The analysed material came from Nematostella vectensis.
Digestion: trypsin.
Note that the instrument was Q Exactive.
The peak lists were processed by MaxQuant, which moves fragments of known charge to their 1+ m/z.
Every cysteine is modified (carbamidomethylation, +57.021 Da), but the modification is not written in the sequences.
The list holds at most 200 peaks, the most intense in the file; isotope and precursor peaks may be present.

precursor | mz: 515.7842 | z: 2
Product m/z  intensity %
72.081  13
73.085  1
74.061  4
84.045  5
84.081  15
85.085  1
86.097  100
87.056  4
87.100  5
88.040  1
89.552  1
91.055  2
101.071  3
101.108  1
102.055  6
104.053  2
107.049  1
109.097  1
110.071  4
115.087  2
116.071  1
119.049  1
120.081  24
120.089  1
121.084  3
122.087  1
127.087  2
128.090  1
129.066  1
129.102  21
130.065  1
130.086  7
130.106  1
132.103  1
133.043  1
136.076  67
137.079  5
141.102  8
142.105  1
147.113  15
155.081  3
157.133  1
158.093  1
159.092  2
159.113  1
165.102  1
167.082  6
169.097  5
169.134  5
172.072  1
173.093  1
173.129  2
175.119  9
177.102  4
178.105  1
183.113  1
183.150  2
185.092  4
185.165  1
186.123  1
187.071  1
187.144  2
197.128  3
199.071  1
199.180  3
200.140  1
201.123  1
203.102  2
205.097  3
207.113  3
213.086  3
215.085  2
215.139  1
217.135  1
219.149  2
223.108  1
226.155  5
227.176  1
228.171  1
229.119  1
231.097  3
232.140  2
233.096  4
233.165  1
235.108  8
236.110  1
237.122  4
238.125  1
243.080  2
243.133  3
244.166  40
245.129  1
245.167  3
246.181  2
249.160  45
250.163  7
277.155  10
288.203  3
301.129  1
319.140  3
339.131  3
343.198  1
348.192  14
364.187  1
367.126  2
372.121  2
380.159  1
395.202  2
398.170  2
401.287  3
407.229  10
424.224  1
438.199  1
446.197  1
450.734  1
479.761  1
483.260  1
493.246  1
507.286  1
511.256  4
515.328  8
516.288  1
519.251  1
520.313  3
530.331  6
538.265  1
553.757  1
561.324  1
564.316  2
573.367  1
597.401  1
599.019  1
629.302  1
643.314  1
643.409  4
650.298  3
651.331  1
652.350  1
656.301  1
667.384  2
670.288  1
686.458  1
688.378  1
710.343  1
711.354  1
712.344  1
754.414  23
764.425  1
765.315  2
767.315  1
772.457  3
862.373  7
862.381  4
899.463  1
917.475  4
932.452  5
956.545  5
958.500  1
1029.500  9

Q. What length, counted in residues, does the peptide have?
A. 8 residues.

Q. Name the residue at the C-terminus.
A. K, lysine.

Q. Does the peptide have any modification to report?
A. Modifications to report: none.

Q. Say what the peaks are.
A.
- 84.081: Imm-K-17
- 85.085: Imm-K-17 M+1
- 86.097: Imm-L/I
- 87.100: Imm-L/I M+1
- 101.108: Imm-K
- 120.081: Imm-F
- 121.084: Imm-F M+1
- 122.087: Imm-F M+2
- 129.102: y1-18
- 130.086: y1-17
- 130.106: y1-18 M+1
- 136.076: Imm-Y
- 137.079: Imm-Y M+1
- 147.113: y1
- 207.113: int. SF-28
- 226.155: y2-18
- 235.108: int. SF
- 236.110: int. SF M+1
- 244.166: y2
- 245.167: y2 M+1
- 249.160: a2
- 250.163: a2 M+1
- 277.155: b2
- 348.192: int. SFL
- 364.187: b3
- 380.159: int. YSF-18
- 398.170: int. YSF
- 407.229: y3
- 424.224: int. FLY
- 450.734: y7-17^2
- 483.260: a4
- 493.246: b4-18
- 511.256: b4
- 520.313: y4
- 667.384: y5
- 754.414: y6
- 899.463: y7-18
- 917.475: y7

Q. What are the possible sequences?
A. LYSFLYPK
Estimated probability: 99%

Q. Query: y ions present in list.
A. y1, y2, y3, y4, y5, y6 and y7.

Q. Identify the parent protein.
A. Uncharacterized protein (NEMVEDRAFT_v1g162091, A7RRZ1), residues 257 to 264.

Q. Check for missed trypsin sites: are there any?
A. There are none.

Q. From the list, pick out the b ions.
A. b2, b3 and b4.